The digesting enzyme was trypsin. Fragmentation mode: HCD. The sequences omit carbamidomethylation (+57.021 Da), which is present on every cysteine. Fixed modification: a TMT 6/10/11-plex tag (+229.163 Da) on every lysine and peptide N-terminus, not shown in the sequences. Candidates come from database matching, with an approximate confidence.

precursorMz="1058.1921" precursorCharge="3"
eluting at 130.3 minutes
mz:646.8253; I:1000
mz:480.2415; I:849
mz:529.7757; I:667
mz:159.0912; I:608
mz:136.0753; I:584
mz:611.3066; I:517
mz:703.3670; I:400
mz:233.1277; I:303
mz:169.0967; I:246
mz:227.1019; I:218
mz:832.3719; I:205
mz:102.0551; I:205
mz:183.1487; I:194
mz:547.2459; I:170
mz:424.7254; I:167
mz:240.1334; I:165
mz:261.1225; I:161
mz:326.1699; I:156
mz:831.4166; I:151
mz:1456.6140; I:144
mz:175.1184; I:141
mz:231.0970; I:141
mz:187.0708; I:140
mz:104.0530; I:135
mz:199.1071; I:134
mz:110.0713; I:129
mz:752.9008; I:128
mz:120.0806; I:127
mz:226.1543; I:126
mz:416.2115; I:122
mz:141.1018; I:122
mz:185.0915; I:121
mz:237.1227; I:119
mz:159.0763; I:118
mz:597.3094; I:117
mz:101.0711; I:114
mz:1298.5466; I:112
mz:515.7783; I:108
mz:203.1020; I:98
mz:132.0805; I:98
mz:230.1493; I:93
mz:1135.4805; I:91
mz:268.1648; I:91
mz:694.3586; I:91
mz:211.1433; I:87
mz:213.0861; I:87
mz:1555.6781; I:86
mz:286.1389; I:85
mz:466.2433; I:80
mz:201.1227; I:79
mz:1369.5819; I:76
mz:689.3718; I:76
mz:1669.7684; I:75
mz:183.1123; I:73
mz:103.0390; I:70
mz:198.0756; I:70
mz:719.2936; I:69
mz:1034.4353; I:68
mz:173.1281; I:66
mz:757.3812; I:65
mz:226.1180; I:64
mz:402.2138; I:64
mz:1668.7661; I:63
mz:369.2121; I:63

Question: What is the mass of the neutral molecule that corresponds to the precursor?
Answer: Using (m/z − 1.00728) × 3, the mass is 3171.554 Da.

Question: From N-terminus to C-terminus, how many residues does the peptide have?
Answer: It has 26 residues.

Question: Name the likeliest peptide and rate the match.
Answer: YAETHQVYALVLVSAYTSDLGDENER
Assignment confidence: 99%
Other possibilities: nothing close

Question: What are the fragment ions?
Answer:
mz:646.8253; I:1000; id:b9++
mz:480.2415; I:849; id:b6++
mz:529.7757; I:667; id:b7++
mz:159.0912; I:608; id:unassigned
mz:136.0753; I:584; id:Imm-Y
mz:611.3066; I:517; id:b8++
mz:703.3670; I:400; id:b10++
mz:233.1277; I:303; id:unassigned
mz:169.0967; I:246; id:unassigned
mz:227.1019; I:218; id:unassigned
mz:832.3719; I:205; id:y7
mz:102.0551; I:205; id:Imm-E
mz:183.1487; I:194; id:unassigned
mz:547.2459; I:170; id:y4
mz:424.7254; I:167; id:unassigned
mz:240.1334; I:165; id:unassigned
mz:261.1225; I:161; id:unassigned
mz:326.1699; I:156; id:unassigned
mz:831.4166; I:151; id:b5
mz:1456.6140; I:144; id:y13
mz:175.1184; I:141; id:y1
mz:231.0970; I:141; id:int. ET
mz:187.0708; I:140; id:unassigned
mz:104.0530; I:135; id:unassigned
mz:199.1071; I:134; id:unassigned
mz:110.0713; I:129; id:Imm-H
mz:752.9008; I:128; id:b11++
mz:120.0806; I:127; id:unassigned
mz:226.1543; I:126; id:unassigned
mz:416.2115; I:122; id:b5++
mz:141.1018; I:122; id:unassigned
mz:185.0915; I:121; id:unassigned
mz:237.1227; I:119; id:unassigned
mz:159.0763; I:118; id:int. SA
mz:597.3094; I:117; id:unassigned
mz:101.0711; I:114; id:Imm-Q
mz:1298.5466; I:112; id:y11
mz:515.7783; I:108; id:unassigned
mz:203.1020; I:98; id:int. ET-CO
mz:132.0805; I:98; id:unassigned
mz:230.1493; I:93; id:unassigned
mz:1135.4805; I:91; id:y10
mz:268.1648; I:91; id:unassigned
mz:694.3586; I:91; id:b4
mz:211.1433; I:87; id:unassigned
mz:213.0861; I:87; id:int. ET-H2O
mz:1555.6781; I:86; id:y14
mz:286.1389; I:85; id:int. DLG
mz:466.2433; I:80; id:unassigned
mz:201.1227; I:79; id:unassigned
mz:1369.5819; I:76; id:y12
mz:689.3718; I:76; id:unassigned
mz:1669.7684; I:75; id:y15 M+1
mz:183.1123; I:73; id:unassigned
mz:103.0390; I:70; id:unassigned
mz:198.0756; I:70; id:unassigned
mz:719.2936; I:69; id:y6
mz:1034.4353; I:68; id:y9
mz:173.1281; I:66; id:unassigned
mz:757.3812; I:65; id:unassigned
mz:226.1180; I:64; id:unassigned
mz:402.2138; I:64; id:unassigned
mz:1668.7661; I:63; id:y15
mz:369.2121; I:63; id:unassigned

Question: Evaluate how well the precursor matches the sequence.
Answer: Error -0.6 ppm vs. calculated m/z 1058.1927.

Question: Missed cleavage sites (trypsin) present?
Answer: No.

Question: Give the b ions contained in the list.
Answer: b4, b5, b6, b7, b8, b9, b10 and b11.